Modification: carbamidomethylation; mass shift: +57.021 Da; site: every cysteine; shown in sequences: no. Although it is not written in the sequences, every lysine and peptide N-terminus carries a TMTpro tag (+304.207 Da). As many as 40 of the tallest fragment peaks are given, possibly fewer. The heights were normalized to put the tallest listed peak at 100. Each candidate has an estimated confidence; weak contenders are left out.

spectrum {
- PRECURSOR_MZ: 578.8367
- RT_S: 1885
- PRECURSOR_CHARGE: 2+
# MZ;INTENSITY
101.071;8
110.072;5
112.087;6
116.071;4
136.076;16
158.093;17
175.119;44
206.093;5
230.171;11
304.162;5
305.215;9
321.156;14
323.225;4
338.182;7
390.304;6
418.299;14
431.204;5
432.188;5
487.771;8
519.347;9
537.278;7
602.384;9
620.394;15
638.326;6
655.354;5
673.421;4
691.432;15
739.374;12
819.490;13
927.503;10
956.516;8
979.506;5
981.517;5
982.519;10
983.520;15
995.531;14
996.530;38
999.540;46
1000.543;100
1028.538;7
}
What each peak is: 101.07 (immonium Q) | 112.09 (immonium R-NH3) | 136.08 (immonium Y) | 158.09 (y1-NH3) | 175.12 (y1) | 305.22 (whole tag) | 321.16 (y2-NH3) | 338.18 (y2) | 390.30 (a1) | 418.30 (b1) | 519.35 (b2) | 537.28 (y4) | 602.38 (b3-H2O) | 620.39 (b3) | 638.33 (y5) | 673.42 (b4-H2O) | 691.43 (b4) | 739.37 (y6) | 819.49 (b5)
Match: LTTAQYR - 99%
Modifications: only the fixed ones; Formula: C45[13C]7H86N12[15N]2O15; Calculated monoisotopic mass: 1155.6573 Da; Share of listed intensity explained: 42%; Cleavages seen: 6 of 6; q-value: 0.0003; Order not fixed by the main ion series: none

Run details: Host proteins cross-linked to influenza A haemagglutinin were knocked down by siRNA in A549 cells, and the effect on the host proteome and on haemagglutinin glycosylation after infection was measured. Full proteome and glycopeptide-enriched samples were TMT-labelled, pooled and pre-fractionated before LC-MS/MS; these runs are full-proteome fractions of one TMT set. Sample details: organism: Homo sapiens; influenza A virus; strain: A549; material: cells; fraction: F14. Peptides were produced with trypsin as the protease. Which fragmentation method? HCD.